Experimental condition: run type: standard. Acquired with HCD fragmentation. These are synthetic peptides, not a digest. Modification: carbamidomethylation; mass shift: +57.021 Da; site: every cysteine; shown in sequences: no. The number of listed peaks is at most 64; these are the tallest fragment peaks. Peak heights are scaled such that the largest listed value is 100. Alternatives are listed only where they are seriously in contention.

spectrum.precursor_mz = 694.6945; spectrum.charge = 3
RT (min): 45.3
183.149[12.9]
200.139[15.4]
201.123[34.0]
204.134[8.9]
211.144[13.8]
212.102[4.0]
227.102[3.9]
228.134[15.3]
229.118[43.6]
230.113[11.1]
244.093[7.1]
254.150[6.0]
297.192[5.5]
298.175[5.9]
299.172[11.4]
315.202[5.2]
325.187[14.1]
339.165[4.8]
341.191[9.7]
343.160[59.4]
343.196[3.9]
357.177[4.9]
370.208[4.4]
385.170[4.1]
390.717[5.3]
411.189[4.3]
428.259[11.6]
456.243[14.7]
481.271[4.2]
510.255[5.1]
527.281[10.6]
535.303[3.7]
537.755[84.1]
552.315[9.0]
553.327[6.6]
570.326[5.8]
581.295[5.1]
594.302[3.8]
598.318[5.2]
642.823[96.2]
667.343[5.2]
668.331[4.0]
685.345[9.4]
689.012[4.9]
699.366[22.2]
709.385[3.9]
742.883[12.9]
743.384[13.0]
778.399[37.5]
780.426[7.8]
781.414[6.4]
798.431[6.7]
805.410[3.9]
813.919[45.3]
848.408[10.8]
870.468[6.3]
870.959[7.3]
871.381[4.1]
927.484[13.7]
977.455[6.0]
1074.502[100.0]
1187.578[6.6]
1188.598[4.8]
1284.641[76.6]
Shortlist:
1) VENLAASLPLPEYCALHGK (near certain)
Modified residues: only the fixed ones
Calculated monoisotopic mass: 2081.0616 Da
Intensity explained: 90%
Cleavages seen: 13 of 18
Precursor neutral mass: 2081.062 Da
Residues the ladder does not order: V1-E2, Y13-L16, G18-K19
Peaks accounted for:
y2	204.134
y3	341.191
y7	848.408
y8	977.455
y9	1074.502
y9^2	537.755
y10	1187.578
y10^2	594.302
y11	1284.641
y11^2	642.823
y12^2	699.366
y13^2	742.883
y14^2	778.399
y15^2	813.919
y16^2	870.468
y17^2	927.484
b2	229.118
b3	343.160
b4	456.243
b5	527.281
b6	598.318
b7	685.345
b8	798.431
y15-17^2	805.410
b5-17	510.255
b6-17	581.295
b7-18	667.343
b7-17	668.331
b8-18	780.426
b8-17	781.414
a2	201.123
a6	570.326
prec-17^3	689.012
LP-28 internal	183.149
NL-28 internal	200.139
LP internal	211.144
AAS-18 internal	212.102
PE internal	227.102
NL internal	228.134
AAS internal	230.113
EN internal	244.093
SLP internal	298.175
NLA internal	299.172
ENL-18 internal	339.165
LAAS internal	343.196
ENL internal	357.177
NLAA internal	370.208
y13^2 13C	743.384